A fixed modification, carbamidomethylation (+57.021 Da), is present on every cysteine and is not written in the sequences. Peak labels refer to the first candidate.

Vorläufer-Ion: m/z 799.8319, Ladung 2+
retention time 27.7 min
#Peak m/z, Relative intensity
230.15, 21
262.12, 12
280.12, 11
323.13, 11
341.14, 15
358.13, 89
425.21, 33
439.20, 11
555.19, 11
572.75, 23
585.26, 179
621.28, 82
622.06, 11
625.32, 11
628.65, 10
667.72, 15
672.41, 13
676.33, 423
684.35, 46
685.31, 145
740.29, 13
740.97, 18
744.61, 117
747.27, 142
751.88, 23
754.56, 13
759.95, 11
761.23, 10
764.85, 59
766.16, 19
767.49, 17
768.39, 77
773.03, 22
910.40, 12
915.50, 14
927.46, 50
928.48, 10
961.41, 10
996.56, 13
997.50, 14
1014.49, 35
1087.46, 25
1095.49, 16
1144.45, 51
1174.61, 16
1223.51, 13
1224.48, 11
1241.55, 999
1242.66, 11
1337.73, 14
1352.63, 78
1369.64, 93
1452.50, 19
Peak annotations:
425.21  y3 +YDK
585.26  y4 +C
684.35  y5 +V
927.46  y7 +EN
1087.46  y8 +C
1144.45  y9 +G
572.75  y9^2
1241.55  y10 +P
621.28  y10^2
1369.64  y11 +Q
685.31  y11^2
230.15  b2 +TQ
358.13  b3 +Q
1014.49  b9
1352.63  y11-17
676.33  y11-18^2
928.48  y7 isotope
1242.66  y10 isotope
Sequence: TQQPGCENVCYDK - 99%
Mods: only the fixed ones | Formula: C64H99N19O25S2 | Precursor mass error: -0.5 ppm | Bond coverage: 8 of 12 | Cleavage: one end was not made by the enzyme

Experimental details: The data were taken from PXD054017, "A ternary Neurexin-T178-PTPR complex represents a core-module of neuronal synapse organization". Organisms in this study: Mus musculus and Rattus norvegicus. Sample conditions: material: brain membrane fraction; treatment: affinity purification with anti-NXPH3; method: Orbitrap Elite, CID top10. Digestion: trypsin. Peptides were fragmented with CID. Fragments were measured at unit resolution, so match them within 0.5 m/z.